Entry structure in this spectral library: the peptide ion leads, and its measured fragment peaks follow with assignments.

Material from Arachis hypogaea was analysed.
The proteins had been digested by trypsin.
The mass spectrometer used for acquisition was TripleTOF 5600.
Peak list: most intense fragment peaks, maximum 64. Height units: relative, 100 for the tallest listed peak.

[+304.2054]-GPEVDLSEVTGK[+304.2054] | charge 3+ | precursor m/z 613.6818
```text
1. 102.055 | 6 E immonium
2. 110.070 | 14
3. 136.076 | 8
4. 141.093 | 9
5. 143.103 | 17
6. 145.100 | 8
7. 145.111 | 7
8. 147.108 | 12
9. 183.113 | 9 int. LS-H2O
10. 199.070 | 6 int. SE-H2O
11. 201.125 | 20 int. LS
12. 201.184 | 38
13. 203.185 | 13
14. 205.190 | 8
15. 215.100 | 5
16. 217.082 | 13 int. SE
17. 219.193 | 30
18. 221.194 | 13
19. 223.202 | 11
20. 255.087 | 9
21. 259.093 | 19
22. 290.158 | 6
23. 298.141 | 13
24. 305.212 | 17 intact tag
25. 323.224 | 6
26. 362.235 | 47 b1
27. 385.727 | 7
28. 441.200 | 6 int. PEVD
29. 451.318 | 37 y1
30. 498.221 | 7
31. 508.339 | 93 y2
32. 557.293 | 7
33. 560.330 | 6 a3
34. 576.325 | 8
35. 588.324 | 57 b3
36. 588.348 | 26
37. 609.385 | 100 y3
38. 610.369 | 9
39. 687.379 | 10
40. 687.402 | 21 b4
41. 708.445 | 16 y4
42. 708.477 | 11
43. 723.403 | 6
44. 723.419 | 6
45. 802.424 | 95 b5
46. 802.427 | 10
47. 802.450 | 37
48. 837.491 | 10 y5
49. 915.484 | 8
50. 915.505 | 16 b6
51. 915.526 | 15
52. 915.550 | 5
53. 924.529 | 8 y6
54. 984.512 | 9
55. 984.531 | 29 b7-H2O
56. 984.561 | 8
57. 1002.537 | 6
58. 1002.544 | 9 b7
59. 1131.573 | 17 b8
60. 1131.603 | 16
61. 1131.632 | 7
62. 1132.562 | 11
63. 1331.711 | 8 b10
64. 1838.020 | 5
```
ID confidence: 99%

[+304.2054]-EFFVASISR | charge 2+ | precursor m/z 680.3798
```text
1. 110.071 | 19
2. 136.076 | 46
3. 141.093 | 15
4. 143.100 | 22
5. 145.104 | 34
6. 147.110 | 22
7. 158.093 | 17 y1-NH3
8. 161.112 | 14
9. 163.111 | 19
10. 171.114 | 12
11. 175.119 | 54 y1
12. 201.183 | 87
13. 203.185 | 37
14. 219.192 | 39
15. 221.195 | 15
16. 245.125 | 26 y2-NH3
17. 247.148 | 13
18. 255.087 | 18
19. 267.148 | 11
20. 277.113 | 11
21. 277.127 | 12
22. 303.169 | 11
23. 303.181 | 21
24. 305.209 | 29 intact tag
25. 363.136 | 15
26. 404.277 | 22
27. 418.302 | 14
28. 434.253 | 85 b1
29. 451.313 | 39
30. 452.276 | 21
31. 487.323 | 15
32. 505.328 | 19
33. 533.312 | 24 y5
34. 553.325 | 11 a2
35. 576.330 | 20
36. 581.317 | 28 b2
37. 581.340 | 16
38. 603.393 | 40
39. 632.373 | 25 y6
40. 651.401 | 11
41. 717.473 | 13
42. 728.380 | 45 b3
43. 746.443 | 14
44. 773.490 | 15
45. 779.436 | 28 y7
46. 779.469 | 12
47. 827.463 | 14 b4
48. 838.383 | 27
49. 838.416 | 35
50. 908.500 | 11 y8-H2O
51. 909.445 | 28
52. 909.466 | 15 y8-NH3
53. 926.497 | 47 y8
54. 926.528 | 41
55. 967.531 | 14 b6-H2O
56. 1018.617 | 15
57. 1037.537 | 14
58. 1055.554 | 100
59. 1055.588 | 34
60. 1213.625 | 12
61. 1213.650 | 18
62. 1215.656 | 18
63. 1217.667 | 12
64. 1341.748 | 12
```
ID confidence: 99%

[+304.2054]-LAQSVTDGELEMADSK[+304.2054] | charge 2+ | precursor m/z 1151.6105
```text
1. 141.096 | 24
2. 143.107 | 15
3. 145.102 | 28
4. 147.108 | 13
5. 163.108 | 15
6. 201.182 | 50
7. 203.180 | 22
8. 219.193 | 41
9. 221.197 | 17
10. 255.090 | 22
11. 257.093 | 15
12. 259.096 | 39
13. 261.102 | 20
14. 305.205 | 22
15. 305.223 | 15
16. 333.194 | 37
17. 334.184 | 18
18. 390.303 | 20 a1
19. 418.286 | 61
20. 418.303 | 100 b1
21. 420.243 | 13
22. 451.319 | 30 y1
23. 473.240 | 16
24. 484.246 | 14
25. 488.237 | 13
26. 489.328 | 61 b2
27. 489.355 | 13
28. 538.324 | 20
29. 538.347 | 89 y2
30. 538.370 | 22
31. 607.312 | 13
32. 617.385 | 20 b3
33. 617.410 | 33
34. 628.294 | 13
35. 660.437 | 15
36. 704.422 | 39 b4
37. 724.393 | 19
38. 724.447 | 14
39. 741.375 | 13
40. 758.401 | 16
41. 785.491 | 14 b5-H2O
42. 803.477 | 24
43. 803.522 | 13
44. 855.454 | 39 y5
45. 904.543 | 13 b6
46. 968.506 | 13
47. 972.480 | 15
48. 976.601 | 14
49. 984.502 | 16 y6
50. 1019.549 | 32 b7
51. 1019.586 | 73
52. 1047.667 | 13
53. 1064.518 | 20
54. 1070.574 | 16
55. 1097.576 | 21 y7
56. 1142.627 | 19
57. 1143.095 | 24 p-NH3(2+)
58. 1143.567 | 19
59. 1205.623 | 26 b9
60. 1283.623 | 54
61. 1283.663 | 34 y9
62. 1318.739 | 13 b10
63. 1447.763 | 18 b11
64. 1499.744 | 13 y11
```
ID confidence: 99%